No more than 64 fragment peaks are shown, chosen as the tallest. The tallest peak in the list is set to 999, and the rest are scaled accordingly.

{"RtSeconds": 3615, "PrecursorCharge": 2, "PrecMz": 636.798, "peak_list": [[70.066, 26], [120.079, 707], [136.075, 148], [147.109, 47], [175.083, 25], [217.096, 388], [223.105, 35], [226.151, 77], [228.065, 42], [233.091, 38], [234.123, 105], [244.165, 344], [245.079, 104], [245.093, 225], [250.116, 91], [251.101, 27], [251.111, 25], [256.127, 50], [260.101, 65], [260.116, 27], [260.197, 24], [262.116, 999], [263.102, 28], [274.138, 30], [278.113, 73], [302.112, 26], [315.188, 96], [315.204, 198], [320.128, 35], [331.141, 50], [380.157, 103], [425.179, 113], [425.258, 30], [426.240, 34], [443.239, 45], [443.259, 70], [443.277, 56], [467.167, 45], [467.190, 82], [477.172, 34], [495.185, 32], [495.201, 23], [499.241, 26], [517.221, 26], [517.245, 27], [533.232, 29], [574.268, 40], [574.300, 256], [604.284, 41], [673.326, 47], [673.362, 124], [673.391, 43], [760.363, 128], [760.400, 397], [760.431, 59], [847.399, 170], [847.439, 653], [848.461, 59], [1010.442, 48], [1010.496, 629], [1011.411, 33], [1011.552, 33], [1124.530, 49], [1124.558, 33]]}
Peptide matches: {"FDYSSVMQAPK": 0.99}
Modified residues: none
Monoisotopic mass: 1271.5856 Da
Share of listed intensity explained: 56%
Organism: Limosilactobacillus reuteri
Ions assigned: 70.066 is imm(P) | 120.079 is imm(F) | 136.075 is imm(Y) | 147.109 is y1 | 223.105 is int(YS-CO) | 226.151 is y2-H2O | 233.091 is int(YS-H2O) | 244.165 is y2 | 245.093 is b2-H2O | 251.101 is int(YS) | 256.127 is int(SSV-H2O) | 260.101 is int(MQ) | 263.102 is b2 | 274.138 is int(SSV) | 315.204 is y3 | 331.141 is int(MQA) | 426.240 is y4-NH3 | 443.259 is y4 | 495.185 is b4-H2O | 574.300 is y5 | 673.362 is y6 | 760.400 is y7 | 847.439 is y8 | 1010.496 is y9 | 1011.411 is b9-H2O

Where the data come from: Conditions of this sample: organism: Lactobacillus reuteri; strain: ATCC 23272; material: cell pellet; time: 60 h growth; medium: MRS broth, anaerobic. Proteins were cut into peptides with trypsin. Spectra were acquired on TripleTOF 5600.